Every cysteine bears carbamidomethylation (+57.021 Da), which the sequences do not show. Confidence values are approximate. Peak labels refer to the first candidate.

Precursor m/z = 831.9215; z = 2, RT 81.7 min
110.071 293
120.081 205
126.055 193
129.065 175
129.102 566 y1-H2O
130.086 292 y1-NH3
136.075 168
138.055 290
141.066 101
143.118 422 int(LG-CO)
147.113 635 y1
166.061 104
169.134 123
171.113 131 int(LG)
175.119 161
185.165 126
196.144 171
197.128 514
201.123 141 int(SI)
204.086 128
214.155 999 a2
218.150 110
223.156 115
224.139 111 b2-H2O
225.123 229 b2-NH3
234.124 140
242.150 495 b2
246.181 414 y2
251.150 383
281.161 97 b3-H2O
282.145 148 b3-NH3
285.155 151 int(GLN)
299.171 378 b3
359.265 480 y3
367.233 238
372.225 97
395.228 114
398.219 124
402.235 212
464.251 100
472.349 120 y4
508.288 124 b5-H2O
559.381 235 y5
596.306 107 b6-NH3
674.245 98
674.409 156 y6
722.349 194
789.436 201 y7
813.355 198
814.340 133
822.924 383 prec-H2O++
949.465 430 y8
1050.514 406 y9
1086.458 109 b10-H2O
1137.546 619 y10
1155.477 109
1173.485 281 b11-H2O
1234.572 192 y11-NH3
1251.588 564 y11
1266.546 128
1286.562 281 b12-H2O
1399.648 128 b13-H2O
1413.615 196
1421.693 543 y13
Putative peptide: QLGLNSTCDDSILVK
Posterior probability: 99%
Molecular formula: C69H119N19O26S
Calculated monoisotopic mass: 1661.8294 Da
Precursor error: -0.6 ppm
Share of listed intensity explained: 66%
Cleavages seen: 13 of 14
Source protein: Hexokinase-1 (HK1, P27595)
Residues: 806-820
Specificity: one end was not made by the enzyme
Order not fixed by the main ion series: Q1-L2

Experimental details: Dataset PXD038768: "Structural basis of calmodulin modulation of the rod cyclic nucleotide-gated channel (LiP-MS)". Species: Bos taurus. Rod outer segments in LiP buffer, calmodulin titration, 5 min proteinase K or water, boiled, deoxycholate, TCEP/iodoacetamide, trypsin/Lys-C, C18 cleanup; Easy-nLC 1200 C18 120 min gradient, Orbitrap Exploris 480, 41-window DIA; pooled DDA for library. Recorded for this sample: material: rod outer segment membranes. For digestion, trypsin was used. Instrument = Orbitrap Exploris 480; fragmentation = HCD.